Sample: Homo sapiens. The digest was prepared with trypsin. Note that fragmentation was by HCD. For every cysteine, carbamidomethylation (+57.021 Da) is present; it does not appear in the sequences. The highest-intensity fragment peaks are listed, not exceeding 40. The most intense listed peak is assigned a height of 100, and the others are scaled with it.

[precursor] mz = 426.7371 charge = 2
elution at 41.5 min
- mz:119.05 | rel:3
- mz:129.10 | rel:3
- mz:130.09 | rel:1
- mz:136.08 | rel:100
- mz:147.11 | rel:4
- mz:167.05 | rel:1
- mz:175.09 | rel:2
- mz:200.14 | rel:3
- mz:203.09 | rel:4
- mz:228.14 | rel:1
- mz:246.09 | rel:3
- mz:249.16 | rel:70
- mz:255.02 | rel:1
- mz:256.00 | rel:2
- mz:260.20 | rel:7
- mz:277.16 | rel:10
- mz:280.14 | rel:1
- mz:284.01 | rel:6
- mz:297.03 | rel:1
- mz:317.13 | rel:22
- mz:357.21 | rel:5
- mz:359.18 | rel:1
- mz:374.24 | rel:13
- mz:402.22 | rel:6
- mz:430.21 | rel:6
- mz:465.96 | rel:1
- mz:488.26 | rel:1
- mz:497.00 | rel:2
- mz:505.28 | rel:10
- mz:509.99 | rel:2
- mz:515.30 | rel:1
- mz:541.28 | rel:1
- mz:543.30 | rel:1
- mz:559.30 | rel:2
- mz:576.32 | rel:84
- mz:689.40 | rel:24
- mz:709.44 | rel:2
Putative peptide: YLAMNLK
Match probability: 99%
Elemental formula: C39H65N9O10S
Bond coverage: 6 of 6
Protein match: eIF-2-alpha kinase GCN2 (EIF2AK4, Q9P2K8)
Protein positions: 361-367
Taxon: Homo sapiens
Precursor neutral mass: 851.460 Da
Residues the ladder does not order: none
Matched peaks: 129.10 = y1-H2O; 130.09 = y1-NH3; 136.08 = immonium Y; 147.11 = y1; 175.09 = int AM-CO; 200.14 = int NL-CO; 203.09 = int AM; 228.14 = int NL; 246.09 = int MN; 249.16 = a2; 260.20 = y2; 277.16 = b2; 317.13 = int AMN; 357.21 = y3-NH3; 359.18 = int MNL; 374.24 = y3; 430.21 = int LAMN; 488.26 = y4-NH3; 505.28 = y4; 559.30 = y5-NH3; 576.32 = y5; 689.40 = y6